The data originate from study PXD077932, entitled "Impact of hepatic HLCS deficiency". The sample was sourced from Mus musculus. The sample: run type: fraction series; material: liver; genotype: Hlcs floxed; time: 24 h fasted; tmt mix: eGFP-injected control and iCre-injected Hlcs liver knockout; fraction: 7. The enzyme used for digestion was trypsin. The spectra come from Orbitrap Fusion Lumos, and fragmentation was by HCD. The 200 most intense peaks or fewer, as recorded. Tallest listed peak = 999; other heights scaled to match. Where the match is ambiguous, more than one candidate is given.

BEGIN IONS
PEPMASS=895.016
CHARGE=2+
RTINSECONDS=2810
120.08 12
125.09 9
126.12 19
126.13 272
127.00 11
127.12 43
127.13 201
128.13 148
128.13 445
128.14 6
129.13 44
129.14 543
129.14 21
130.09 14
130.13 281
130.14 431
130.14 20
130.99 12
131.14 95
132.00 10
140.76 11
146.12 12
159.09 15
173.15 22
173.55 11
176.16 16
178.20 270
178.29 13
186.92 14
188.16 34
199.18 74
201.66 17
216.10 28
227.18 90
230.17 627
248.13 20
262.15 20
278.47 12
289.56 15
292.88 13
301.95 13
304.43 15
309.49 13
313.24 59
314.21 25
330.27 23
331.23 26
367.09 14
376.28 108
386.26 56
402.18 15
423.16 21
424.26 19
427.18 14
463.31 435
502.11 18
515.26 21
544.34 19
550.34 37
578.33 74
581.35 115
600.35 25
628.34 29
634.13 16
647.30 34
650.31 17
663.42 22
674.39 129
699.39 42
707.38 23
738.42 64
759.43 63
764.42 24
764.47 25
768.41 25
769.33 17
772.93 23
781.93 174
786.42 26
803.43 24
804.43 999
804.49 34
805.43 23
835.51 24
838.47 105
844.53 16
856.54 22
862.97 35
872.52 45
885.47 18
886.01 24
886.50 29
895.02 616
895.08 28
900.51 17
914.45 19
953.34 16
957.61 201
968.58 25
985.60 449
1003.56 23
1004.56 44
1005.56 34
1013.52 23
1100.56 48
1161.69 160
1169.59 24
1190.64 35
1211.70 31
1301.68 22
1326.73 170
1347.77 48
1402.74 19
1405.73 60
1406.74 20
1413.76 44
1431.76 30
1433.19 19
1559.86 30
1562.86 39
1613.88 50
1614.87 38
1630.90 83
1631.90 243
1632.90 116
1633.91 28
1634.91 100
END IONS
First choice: ILSQWK(+229.16)PEDSK(+229.16)
Reliability: 0.99
Alternative assignments: n/a
Mods: a TMT 6/10/11-plex tag on K6 and a TMT 6/10/11-plex tag on K11
From protein: Kynurenine/alpha-aminoadipate aminotransferase, mitochondrial (Aadat, Q9WVM8)
Position in protein: 174-184
Measured neutral mass: 1788.017 Da
Order taken from the database: none
Marked peaks: 126.12 reporter ion; 126.13 reporter ion; 127.12 reporter ion; 127.13 reporter ion; 128.13 reporter ion; 128.13 reporter ion; 128.14 reporter ion; 129.13 reporter ion; 129.14 reporter ion; 129.14 reporter ion; 130.13 reporter ion; 130.14 reporter ion; 130.14 reporter ion; 131.14 reporter ion; 159.09 W immonium; 199.18 a2; 216.10 internal SQ; 227.18 b2; 230.17 intact tag; 314.21 b3; 376.28 y1; 402.18 internal SQW; 424.26 b4-H2O; 463.31 y2; 515.26 internal LSQW; 544.34 internal WK(+229.16); 578.33 y3; 581.35 y6²⁺; 600.35 a5; 628.34 b5; 674.39 y7²⁺; 699.39 internal K(+229.16)PED; 707.38 y4; 738.42 y8²⁺; 759.43 internal SQWK(+229.16); 772.93 y9-H2O²⁺; 781.93 y9²⁺; 786.42 y5-H2O; 804.43 y5; 805.43 y5 isotope; 838.47 y10²⁺; 886.01 parent-H2O²⁺; 886.50 parent-NH3²⁺; 895.02 parent²⁺; 957.61 a6; 968.58 b6-NH3; 985.60 b6; 1161.69 y6; 1211.70 b8; 1326.73 b9; 1347.77 y7; 1413.76 b10; 1562.86 y9